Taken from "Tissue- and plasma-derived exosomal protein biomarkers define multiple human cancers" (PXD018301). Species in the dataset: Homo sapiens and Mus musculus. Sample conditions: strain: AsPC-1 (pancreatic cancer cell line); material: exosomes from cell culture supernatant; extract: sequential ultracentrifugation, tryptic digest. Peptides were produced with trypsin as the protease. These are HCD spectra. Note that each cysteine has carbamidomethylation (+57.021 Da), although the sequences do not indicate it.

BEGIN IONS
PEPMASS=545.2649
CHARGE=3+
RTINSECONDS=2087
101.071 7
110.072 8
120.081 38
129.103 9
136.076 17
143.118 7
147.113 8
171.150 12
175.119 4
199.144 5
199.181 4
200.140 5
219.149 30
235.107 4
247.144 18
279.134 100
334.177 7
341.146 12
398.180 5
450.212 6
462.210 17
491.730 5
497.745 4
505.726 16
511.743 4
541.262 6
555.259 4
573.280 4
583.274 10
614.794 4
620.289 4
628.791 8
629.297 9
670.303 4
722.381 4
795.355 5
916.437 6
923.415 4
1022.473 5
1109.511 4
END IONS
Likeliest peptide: VFSPGPHGHPDQVPY
Estimated confidence: 0.70
Identified fragments:
  279.134 y2
  120.081 imm(F)
  219.149 a2
  247.144 b2
  136.076 imm(Y)
  341.146 PDQ internal
  583.274 PGPHGH internal
  629.297 b12++ iso1
  110.072 imm(H)
  628.791 b12++
  101.071 imm(Q)
  334.177 b3
  916.437 b9
  235.107 FS internal